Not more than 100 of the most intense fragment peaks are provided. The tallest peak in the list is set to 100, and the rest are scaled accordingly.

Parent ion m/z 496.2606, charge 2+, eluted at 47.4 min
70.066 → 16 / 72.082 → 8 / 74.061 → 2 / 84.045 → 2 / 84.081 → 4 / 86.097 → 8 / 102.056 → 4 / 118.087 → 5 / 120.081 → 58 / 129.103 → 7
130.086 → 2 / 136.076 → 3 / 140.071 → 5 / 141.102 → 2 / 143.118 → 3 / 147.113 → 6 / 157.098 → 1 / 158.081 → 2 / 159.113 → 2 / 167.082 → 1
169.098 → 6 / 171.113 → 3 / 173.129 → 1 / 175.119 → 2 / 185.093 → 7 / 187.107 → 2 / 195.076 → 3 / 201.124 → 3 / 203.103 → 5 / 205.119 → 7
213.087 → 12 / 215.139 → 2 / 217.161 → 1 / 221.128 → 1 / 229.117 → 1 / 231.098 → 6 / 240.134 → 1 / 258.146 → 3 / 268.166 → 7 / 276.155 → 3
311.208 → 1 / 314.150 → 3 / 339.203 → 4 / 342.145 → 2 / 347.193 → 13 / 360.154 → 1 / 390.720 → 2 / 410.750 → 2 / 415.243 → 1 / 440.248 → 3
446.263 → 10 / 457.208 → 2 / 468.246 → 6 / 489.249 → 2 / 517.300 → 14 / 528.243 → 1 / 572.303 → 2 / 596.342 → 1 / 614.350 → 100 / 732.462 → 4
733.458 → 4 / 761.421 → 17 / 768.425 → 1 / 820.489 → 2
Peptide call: ETFPAVAEK
Assignment confidence: firm, 99%
Modified residues: none
Calculated mass: 990.5022 Da
Mass error: +4.5 ppm
Matched intensity: 79%
Bond coverage: 7 of 8
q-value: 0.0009
Taxon: Homo sapiens
Precursor neutral mass: 990.507 Da
Assignments:
m/z 614.35: y(6)
m/z 120.08: F immonium
m/z 761.42: y(7)
m/z 70.07: P immonium
m/z 517.30: y(5)
m/z 347.19: y(3)
m/z 213.09: b(2)-H2O
m/z 446.26: y(4)
m/z 72.08: V immonium
m/z 129.10: y(1)-H2O
m/z 268.17: internal-PAV
m/z 468.25: internal-PAVAE
m/z 147.11: y(1)
m/z 169.10: internal-PA
m/z 231.10: b(2)
m/z 203.10: a(2)
m/z 339.20: internal-PAVA
m/z 84.08: K-NH3 immonium
m/z 102.06: a(1)
m/z 171.11: internal-AV
m/z 143.12: internal-AV-CO
m/z 276.16: y(2)
m/z 258.15: y(2)-H2O
m/z 457.21: b(4)-H2O
m/z 74.06: T immonium
m/z 141.10: internal-PA-CO
m/z 84.05: E-H2O immonium
m/z 130.09: y(1)-NH3
m/z 360.15: b(3)-H2O
m/z 528.24: b(5)-H2O
m/z 596.34: y(6)-H2O

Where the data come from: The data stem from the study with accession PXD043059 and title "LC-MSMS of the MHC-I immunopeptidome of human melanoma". Sample from Homo sapiens. The peptides were measured without protease digestion. What were the spectra measured on? orbitrap.